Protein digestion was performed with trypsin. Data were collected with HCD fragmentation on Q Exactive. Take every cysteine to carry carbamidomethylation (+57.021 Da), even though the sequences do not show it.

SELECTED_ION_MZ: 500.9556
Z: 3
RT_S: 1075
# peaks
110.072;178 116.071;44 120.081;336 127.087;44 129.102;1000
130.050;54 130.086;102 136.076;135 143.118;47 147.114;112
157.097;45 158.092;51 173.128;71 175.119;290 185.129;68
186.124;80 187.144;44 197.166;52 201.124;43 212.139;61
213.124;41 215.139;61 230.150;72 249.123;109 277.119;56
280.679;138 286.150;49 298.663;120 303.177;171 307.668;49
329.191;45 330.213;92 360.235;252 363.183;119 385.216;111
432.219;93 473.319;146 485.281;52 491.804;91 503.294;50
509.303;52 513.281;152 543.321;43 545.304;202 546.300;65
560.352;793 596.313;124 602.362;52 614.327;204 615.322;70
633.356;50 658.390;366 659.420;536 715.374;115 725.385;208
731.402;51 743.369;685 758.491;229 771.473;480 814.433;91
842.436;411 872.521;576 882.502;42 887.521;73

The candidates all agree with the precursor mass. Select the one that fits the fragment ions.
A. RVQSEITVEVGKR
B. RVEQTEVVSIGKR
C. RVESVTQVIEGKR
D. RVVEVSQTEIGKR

Option B, RVEQTEVVSIGKR. The matched b and y ions number 3 for A, 14 for B, 4 for C and 4 for D.

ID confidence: secure
Fragment ions: 120.081: b2-NH3^2, 158.092: y1-NH3, 173.128: internal SI-CO, 175.119: y1, 186.124: internal GK, 201.124: internal SI, 280.679: y5^2, 298.663: b5-H2O^2, 307.668: b5^2, 330.213: y6^2, 360.235: y3, 363.183: b6-H2O^2, 385.216: b3, 473.319: y4, 485.281: a4, 513.281: b4, 543.321: y5-NH3, 560.352: y5, 596.313: b5-H2O, 614.327: b5, 659.420: y6, 715.374: a6, 743.369: b6, 758.491: y7, 842.436: b7
Likely interfering peptide: KTILIEQR, 2+, precursor 500.81. Ions: 230.150: b2, 303.177: y2, 432.219: y3, 545.304: y4, 658.390: y5, 771.473: y6, 872.521: y7